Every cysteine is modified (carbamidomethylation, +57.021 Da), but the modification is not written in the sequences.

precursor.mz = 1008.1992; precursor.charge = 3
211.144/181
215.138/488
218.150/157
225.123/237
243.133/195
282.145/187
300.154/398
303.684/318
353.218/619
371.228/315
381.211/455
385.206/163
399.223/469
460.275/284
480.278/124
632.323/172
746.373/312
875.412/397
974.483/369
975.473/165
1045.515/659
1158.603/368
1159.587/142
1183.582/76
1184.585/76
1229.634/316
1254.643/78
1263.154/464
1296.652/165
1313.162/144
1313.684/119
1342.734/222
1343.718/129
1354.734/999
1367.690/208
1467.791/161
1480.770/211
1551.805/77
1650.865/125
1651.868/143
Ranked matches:
  EIGVVPLLTNEEEKELAIAVENGDLEAK [0.99]
Chemical formula: C132H220N32O48
Mass error: -0.0 ppm
Share of listed intensity explained: 69%
Bond coverage: 15 of 27
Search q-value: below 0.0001
From protein: RNA polymerase sigma factor SigA (sigA, O33662)
Position in protein: 107-134
Organism: Streptococcus mutans
Measured neutral mass: 3021.576 Da
Peak labels: 218.150 is y2, 460.275 is y4, 632.323 is y6, 746.373 is y7, 875.412 is y8, 974.483 is y9, 1045.515 is y10, 1158.603 is y11, 1229.634 is y12, 1342.734 is y13, 1263.154 is y23^2, 243.133 is b2, 300.154 is b3, 399.223 is b4, 1551.805 is b14, 1254.643 is y23-NH3^2, 225.123 is b2-H2O, 282.145 is b3-H2O, 381.211 is b4-H2O, 480.278 is b5-H2O, 215.138 is a2, 371.228 is a4, 211.144 is PL internal, 353.218 is GVVP internal

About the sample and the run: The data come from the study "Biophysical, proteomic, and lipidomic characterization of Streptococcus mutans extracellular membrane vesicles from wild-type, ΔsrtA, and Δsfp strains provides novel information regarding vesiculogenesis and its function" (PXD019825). Derived from Streptococcus mutans serotype C. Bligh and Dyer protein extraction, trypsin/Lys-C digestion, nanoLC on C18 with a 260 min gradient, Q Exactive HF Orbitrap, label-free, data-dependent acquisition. Experimental condition: material: cytoplasmic membrane; medium: Terleckyj defined medium; genotype: wild type. Enzymatic digestion was performed using trypsin. MS used: Q Exactive HF.